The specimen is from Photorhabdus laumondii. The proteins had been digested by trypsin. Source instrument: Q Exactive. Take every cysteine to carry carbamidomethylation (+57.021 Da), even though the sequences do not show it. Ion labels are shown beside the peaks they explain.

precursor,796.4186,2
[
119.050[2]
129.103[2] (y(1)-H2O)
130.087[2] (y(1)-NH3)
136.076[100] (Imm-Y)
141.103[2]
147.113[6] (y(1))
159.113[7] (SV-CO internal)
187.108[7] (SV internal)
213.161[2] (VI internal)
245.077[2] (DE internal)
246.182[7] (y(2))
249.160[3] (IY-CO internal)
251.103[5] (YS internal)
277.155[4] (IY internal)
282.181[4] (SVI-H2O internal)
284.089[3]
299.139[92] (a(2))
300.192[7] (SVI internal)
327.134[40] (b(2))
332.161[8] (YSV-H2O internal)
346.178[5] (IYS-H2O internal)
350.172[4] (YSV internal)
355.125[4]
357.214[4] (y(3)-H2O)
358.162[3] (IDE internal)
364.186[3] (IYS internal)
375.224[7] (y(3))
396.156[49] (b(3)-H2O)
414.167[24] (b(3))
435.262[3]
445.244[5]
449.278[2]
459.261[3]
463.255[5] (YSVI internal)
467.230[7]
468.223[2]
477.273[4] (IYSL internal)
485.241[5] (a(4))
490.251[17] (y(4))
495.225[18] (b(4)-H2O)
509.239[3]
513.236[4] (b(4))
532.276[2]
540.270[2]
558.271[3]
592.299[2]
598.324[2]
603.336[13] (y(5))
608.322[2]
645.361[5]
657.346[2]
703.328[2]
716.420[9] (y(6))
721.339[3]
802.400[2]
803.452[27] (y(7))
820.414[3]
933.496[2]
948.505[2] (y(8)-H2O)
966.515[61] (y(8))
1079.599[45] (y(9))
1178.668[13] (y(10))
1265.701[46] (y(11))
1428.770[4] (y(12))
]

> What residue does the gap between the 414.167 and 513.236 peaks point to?
With a residue mass of 99.068, valine (V) matches the gap of 99.069.

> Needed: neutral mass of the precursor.
A neutral mass of 1590.823 Da follows from (m/z − 1.00728) × 2.

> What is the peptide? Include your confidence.
YYSVIYSLIDEVK - secure

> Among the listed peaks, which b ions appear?
b2, b3 and b4.

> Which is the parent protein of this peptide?
Translation initiation factor IF-2 (infB, Q7MYY7), residues 786 to 798.

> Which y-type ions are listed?
y1, y2, y3, y4, y5, y6, y7, y8, y9, y10, y11 and y12.